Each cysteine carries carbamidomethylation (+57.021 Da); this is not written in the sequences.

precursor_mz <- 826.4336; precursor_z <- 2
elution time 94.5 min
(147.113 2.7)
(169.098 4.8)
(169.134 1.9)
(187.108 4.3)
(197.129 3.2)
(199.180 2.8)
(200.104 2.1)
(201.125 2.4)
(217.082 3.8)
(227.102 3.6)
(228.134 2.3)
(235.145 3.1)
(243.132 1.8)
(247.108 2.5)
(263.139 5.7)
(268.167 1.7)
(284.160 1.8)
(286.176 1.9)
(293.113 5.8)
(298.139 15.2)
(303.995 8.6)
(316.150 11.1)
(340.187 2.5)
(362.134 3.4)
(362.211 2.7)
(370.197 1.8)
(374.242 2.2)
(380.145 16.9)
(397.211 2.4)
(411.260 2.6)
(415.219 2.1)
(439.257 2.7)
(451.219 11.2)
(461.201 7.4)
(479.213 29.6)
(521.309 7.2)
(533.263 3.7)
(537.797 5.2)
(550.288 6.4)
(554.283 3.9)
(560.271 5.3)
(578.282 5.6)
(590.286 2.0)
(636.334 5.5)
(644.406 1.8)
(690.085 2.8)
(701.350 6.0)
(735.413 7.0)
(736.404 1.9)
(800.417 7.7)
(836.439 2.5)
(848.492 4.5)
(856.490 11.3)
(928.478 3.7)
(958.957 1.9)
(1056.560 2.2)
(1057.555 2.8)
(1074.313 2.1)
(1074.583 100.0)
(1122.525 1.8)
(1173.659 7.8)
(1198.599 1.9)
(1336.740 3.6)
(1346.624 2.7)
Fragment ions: 147.11 (y1); 374.24 (y3); 521.31 (y4); 636.33 (y5); 735.41 (y6); 848.49 (y7); 1074.58 (y9); 537.80 (y9++); 1173.66 (y10); 1336.74 (y11); 187.11 (b2); 316.15 (b3); 479.21 (b4); 578.28 (b5); 1056.56 (y9-H2O); 1057.56 (y9-NH3); 169.10 (b2-H2O); 298.14 (b3-H2O); 461.20 (b4-H2O); 560.27 (b5-H2O); 451.22 (a4); 550.29 (a5); 169.13 (internal VP-CO); 197.13 (internal VP); 217.08 (internal SE); 227.10 (internal PE); 228.13 (internal VQ); 235.15 (internal YV-CO); 243.13 (internal EI); 263.14 (internal YV); 293.11 (internal EY); 340.19 (internal PEI); 362.13 (internal SEY-H2O); 380.15 (internal SEY); 439.26 (internal VPEI); 554.28 (internal PEIVD); 701.35 (internal PEIVDF)
Proposed peptides: {"VSEYVPEIVDFVQK": "99%"}
Mods: none; Theoretical neutral mass: 1650.8505 Da; Error: +1.3 ppm; Matched intensity: 79%; Backbone bonds with an ion: 10 of 13; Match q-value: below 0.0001; Protein match: Cysteine--tRNA ligase, cytoplasmic (CARS1, A0AAF6DLF4); Protein positions: 336-349; Species: Bos taurus; Stretches of unproven order: V1-S2, P6-E7, V12-Q13

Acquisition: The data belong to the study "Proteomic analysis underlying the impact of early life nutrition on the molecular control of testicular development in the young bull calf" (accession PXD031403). Species sampled: Bos taurus. The sample: material: testes parenchyma. The proteins underwent trypsin digestion. How were the spectra acquired? On Q Exactive, using HCD.